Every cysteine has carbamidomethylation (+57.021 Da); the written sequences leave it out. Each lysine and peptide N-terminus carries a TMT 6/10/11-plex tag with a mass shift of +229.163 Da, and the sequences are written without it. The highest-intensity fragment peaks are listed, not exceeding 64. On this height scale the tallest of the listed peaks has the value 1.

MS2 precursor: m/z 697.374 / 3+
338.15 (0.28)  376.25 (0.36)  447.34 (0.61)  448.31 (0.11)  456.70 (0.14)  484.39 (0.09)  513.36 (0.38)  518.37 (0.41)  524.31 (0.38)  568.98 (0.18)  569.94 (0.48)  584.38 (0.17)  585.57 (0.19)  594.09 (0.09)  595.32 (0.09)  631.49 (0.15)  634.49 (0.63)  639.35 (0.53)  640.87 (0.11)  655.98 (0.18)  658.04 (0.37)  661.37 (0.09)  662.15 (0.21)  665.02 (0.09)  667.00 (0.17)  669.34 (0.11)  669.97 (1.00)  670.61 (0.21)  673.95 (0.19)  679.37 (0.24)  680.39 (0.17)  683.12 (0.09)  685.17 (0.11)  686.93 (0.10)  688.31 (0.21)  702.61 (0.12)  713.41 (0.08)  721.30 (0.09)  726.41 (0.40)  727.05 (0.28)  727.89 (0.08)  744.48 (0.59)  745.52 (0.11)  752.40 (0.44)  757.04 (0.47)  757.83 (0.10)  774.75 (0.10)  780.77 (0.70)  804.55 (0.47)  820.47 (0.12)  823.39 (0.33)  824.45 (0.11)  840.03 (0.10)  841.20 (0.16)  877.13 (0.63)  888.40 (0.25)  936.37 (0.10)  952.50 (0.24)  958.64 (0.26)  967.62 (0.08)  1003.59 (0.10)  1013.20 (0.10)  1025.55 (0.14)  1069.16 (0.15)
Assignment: FGPNVPALLEAIDDAYR, probability 0.99
Modified residues: only the fixed ones
Chemical formula: C93[13C]4H149N22[15N]O28
Explained intensity: 49%
Protein's organism: Homo sapiens
Measured neutral mass: 2089.100 Da
What each peak is:
  669.97 b11^2+
  780.77 y14^2+
  877.13 b15^2+
  634.49 b10^2+
  744.48 b5
  639.35 y5
  569.94 b9^2+
  752.40 y6
  726.41 b12^2+ or b5-H2O
  524.31 y4
  513.36 b8^2+ or b3-H2O
  823.39 y7
  338.15 y2
  958.64 b16^2+
  952.50 y8
  673.95 y12^2+
  1025.55 b8
  745.52 b5 M+1

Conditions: The origin of the sample is Homo sapiens. For digestion, trypsin was used. Peptides were fragmented with CID and the spectra were recorded on Orbitrap Fusion Lumos. MS2 resolution: low (0.5 m/z tolerance).